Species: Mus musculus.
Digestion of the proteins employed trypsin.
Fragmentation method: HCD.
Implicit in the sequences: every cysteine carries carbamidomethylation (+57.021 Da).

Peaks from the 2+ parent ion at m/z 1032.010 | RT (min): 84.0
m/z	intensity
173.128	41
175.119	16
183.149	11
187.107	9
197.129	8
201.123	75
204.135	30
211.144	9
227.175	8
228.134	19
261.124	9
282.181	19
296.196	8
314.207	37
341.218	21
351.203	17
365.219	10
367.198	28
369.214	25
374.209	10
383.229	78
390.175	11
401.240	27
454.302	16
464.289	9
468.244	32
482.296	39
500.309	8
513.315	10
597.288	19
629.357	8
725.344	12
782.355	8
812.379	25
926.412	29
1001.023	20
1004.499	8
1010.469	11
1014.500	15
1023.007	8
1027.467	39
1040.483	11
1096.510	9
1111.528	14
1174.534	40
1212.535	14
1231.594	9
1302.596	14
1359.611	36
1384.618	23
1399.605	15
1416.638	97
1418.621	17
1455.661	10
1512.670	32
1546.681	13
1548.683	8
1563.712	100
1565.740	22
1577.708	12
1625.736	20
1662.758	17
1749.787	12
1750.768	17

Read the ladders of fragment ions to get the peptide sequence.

In neutral form, the 2+ precursor at m/z 1032.010 has a mass of 2062.005 Da.

y series, reading in from the C-terminus, initial value water plus a proton (19.018):
y2 204.135: +185.117 = a gap (could be G + K, in either order)
y3 367.198: +163.063 = Y
y4 468.244: +101.046 = T
y5 597.288: +129.044 = E
y6 725.344: +128.056 = Q
y7 812.379: +87.035 = S
y8 926.412: +114.033 = N
y9 1027.467: +101.055 = T
y10 1174.534: +147.067 = F
y11 1302.596: +128.062 = Q
y12 1359.611: +57.015 = G
y13 1416.638: +57.027 = G
y14 1563.712: +147.074 = F
Delta (MH+ - last y): 499.30 = a gap (residues unknown)

The b series is read from the N-terminus and starts from a proton (1.007):
b2 201.123: +200.116 = a gap (could be L/I + S, or T + V, in either order)
b3 314.207: +113.084 = L/I
b4 401.240: +87.033 = S
b5 500.309: +99.069 = V

Putting the steps together: [gap 200.116]LSVFGGQFTNSQETY[gap 185.117]. This is not a full sequence. L = Leu or Ile.

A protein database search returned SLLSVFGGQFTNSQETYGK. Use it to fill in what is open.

200.116: SL, 200.116 by calculation
185.117: GK, 185.116 by calculation
Peptide mass: 2062.001 Da (calculated).

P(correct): 99%
Fragment ions: 1563.71: y14; 1416.64: y13; 383.23: b4-H2O; 201.12: b2; 173.13: a2; 1174.53: y10; 482.30: b5-H2O; 1027.47: y9; 314.21: b3; 1359.61: y12; 468.24: y4; 204.14: y2; 926.41: y8; 367.20: y3; 401.24: b4; 812.38: y7; 597.29: y5; 1662.76: y15; 1399.61: y13-NH3; 1302.60: y11; 1546.68: y14-NH3; 1749.79: y16; 725.34: y6; 390.18: int(FGGQ); 187.11: y2-NH3; 227.18: int(LL); 296.20: b3-H2O; 629.36: b6-H2O; 500.31: b5; 782.36: y14++; 1023.01: precursor-H2O++